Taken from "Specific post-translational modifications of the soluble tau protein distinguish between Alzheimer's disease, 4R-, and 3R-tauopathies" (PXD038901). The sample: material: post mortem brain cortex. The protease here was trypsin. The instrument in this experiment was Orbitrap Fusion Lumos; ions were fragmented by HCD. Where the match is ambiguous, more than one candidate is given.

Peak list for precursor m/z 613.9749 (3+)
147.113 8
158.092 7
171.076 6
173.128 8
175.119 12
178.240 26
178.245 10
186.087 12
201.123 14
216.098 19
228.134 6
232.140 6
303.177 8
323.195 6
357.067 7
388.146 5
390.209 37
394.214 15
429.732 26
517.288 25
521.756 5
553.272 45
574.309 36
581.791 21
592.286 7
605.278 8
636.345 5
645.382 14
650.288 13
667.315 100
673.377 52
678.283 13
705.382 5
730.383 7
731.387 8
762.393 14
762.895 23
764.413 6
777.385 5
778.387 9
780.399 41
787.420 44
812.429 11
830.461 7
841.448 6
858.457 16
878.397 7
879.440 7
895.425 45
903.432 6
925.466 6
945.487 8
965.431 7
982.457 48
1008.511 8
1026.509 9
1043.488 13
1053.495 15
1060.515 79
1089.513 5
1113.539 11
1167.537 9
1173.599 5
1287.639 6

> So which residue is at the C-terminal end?
Residue: arginine (R).

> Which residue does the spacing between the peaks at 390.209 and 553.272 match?
Peak-to-peak difference 163.063; matches tyrosine (Y), residue mass 163.063.

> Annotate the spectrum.
mz,ion
175.12,y_1 +R
232.14,y_2 +G
303.18,y_3 +A
390.21,y_4 +S
553.27,y_5 +Y
667.32,y_6 +N
780.40,y_7 +I
895.43,y_8 +D
982.46,y_9 +S
1053.50,y_10 +A
1167.54,y_11 +N
517.29,b_4
574.31,b_5 +G
673.38,b_6 +V
787.42,b_7 +N
394.21,b_7++
858.46,b_8 +A
429.73,b_8++
945.49,b_9 +S
1060.52,b_10 +D
1173.60,b_11 +I
1287.64,b_12 +N
158.09,y_1-NH3
650.29,y_6-NH3
762.39,y_7-H2O
878.40,y_8-NH3
965.43,y_9-NH3
1043.49,b_10-NH3
521.76,b_10-H2O++
645.38,a_6
830.46,a_8
186.09,internal NA
216.10,internal SAG
228.13,internal IN
388.15,internal NASD

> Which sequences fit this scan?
{"NRFVGVNASDINYSAGR": "99%"}

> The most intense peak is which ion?
m/z 667.315 is labelled y_6, which refers to the last 6 residues (NYSAGR), charge 1+.

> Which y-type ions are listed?
y1, y2, y3, y4, y5, y6, y7, y8, y9, y10 and y11.

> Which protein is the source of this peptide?
Prostaglandin reductase 3 (PTGR3, Q8N4Q0), residues 69 to 85.

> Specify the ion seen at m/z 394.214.
The peak at m/z 394.214 is b_7++: the first 7 residues (NRFVGVN), charge 2+.